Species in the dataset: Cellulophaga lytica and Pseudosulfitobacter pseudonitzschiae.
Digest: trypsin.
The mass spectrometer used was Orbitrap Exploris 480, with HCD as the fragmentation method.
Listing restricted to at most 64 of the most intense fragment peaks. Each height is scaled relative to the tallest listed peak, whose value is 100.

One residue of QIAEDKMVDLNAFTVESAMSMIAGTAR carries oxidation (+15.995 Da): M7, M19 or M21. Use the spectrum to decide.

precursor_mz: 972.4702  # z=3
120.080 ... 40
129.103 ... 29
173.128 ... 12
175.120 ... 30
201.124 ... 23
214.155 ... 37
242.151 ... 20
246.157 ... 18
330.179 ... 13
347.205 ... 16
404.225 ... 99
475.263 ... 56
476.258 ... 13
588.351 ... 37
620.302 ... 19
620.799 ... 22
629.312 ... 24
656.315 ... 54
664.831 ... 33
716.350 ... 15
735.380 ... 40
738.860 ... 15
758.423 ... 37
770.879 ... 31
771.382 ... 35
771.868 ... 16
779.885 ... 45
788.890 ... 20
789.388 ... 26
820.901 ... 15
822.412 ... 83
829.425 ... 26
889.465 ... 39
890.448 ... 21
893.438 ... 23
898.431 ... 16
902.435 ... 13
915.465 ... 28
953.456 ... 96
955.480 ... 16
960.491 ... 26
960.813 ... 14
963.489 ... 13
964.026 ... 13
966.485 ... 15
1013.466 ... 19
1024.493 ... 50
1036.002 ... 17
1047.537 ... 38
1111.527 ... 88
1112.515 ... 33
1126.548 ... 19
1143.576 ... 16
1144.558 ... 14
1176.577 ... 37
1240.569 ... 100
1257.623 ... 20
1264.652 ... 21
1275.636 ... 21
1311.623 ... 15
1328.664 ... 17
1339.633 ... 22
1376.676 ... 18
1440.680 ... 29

M21 fits y7 at 735.380 and y8 at 822.412; the alternative, M19, fails to. The ion evidence from y9 at 953.456, y11 at 1111.527 and y12 at 1240.569 matches a modified M21 and not a modification on M7. It is on M21, making the peptide QIAEDKMVDLNAFTVESAMSM[+15.9949]IAGTAR.

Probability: 99%
Ions assigned:
1240.57	y12
404.23	y4
953.46	y9
1111.53	y11
822.41	y8
475.26	y5
656.32	b12-NH3++
1024.49	y10
779.89	b14-H2O++
735.38	y7
120.08	F immonium
588.35	y6
214.16	a2
1176.58	y12-CH4SO
758.42	y8-CH4SO
664.83	b12++
175.12	y1
1440.68	y14
915.47	b8
960.49	y10-CH4SO
789.39	b14++ isotope
829.43	b15-H2O++
629.31	b11++
201.12	int TV
1339.63	y13
620.80	b11-H2O++ isotope
1275.64	y13-CH4SO
242.15	b2
788.89	b14++
1257.62	b11
620.30	b11-H2O++
1013.47	b9-NH3
1126.55	b10-NH3
246.16	y2
1328.66	b12
347.21	y3
898.43	b8-NH3
1143.58	b10
1311.62	b12-NH3
820.90	y16-H2O++
330.18	y3-NH3
173.13	int TV-CO